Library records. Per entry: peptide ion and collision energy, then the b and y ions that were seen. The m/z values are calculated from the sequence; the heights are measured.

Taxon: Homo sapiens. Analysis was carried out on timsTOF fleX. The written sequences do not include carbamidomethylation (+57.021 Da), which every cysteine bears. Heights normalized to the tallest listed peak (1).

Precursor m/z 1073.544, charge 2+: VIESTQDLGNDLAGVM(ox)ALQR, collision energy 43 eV
861.46  1.00 <y8+>
886.45  0.26 <b8+>
943.47  0.79 <b9+>
1057.52  0.92 <b10+>
1203.61  0.97 <y11+>

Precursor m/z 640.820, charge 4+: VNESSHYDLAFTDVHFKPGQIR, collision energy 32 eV
740.32  1.00 <b13++>
758.41  0.60 <y13++>
845.50  0.21 <y7+>
872.46  0.57 <y15++>
932.37  0.75 <b8+>
953.99  0.71 <y16++>
982.56  0.43 <y8+>
1022.52  0.34 <y17++>
1045.46  0.65 <b9+>
1081.63  0.46 <y9+>

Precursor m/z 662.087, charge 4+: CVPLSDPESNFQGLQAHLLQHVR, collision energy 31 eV
636.37  0.12 <y11++>
874.47  0.79 <y15++>
902.53  0.13 <y7+>
973.57  0.41 <y8+>
985.43  0.26 <b9+>
987.52  1.00 <y17++>
1045.03  0.27 <y18++>
1099.47  0.23 <b10+>
1101.63  0.11 <y9+>
1145.09  0.95 <y20++>

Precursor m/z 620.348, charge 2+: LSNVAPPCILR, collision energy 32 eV
755.42  0.58 <y6+>
826.46  0.76 <y7+>
839.41  1.00 <b8+>
925.53  0.32 <y8+>
952.49  0.43 <b9+>
1039.57  0.79 <y9+>
1126.60  0.86 <y10+>

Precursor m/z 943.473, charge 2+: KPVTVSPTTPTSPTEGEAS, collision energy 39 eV
492.19  0.61 <y5+>
777.33  1.00 <y8+>
911.52  0.23 <b9+>
975.43  0.84 <y10+>
1076.47  0.50 <y11+>
1109.62  0.25 <b11+>

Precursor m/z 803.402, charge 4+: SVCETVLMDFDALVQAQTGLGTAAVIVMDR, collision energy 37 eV
789.38  0.74 <b7+>
803.44  1.00 <y7+>
865.47  0.64 <y17++>
874.48  0.21 <y8+>
975.53  0.21 <y9+>
1032.55  0.85 <y10+>
1035.45  0.43 <b9+>
1145.63  0.62 <y11+>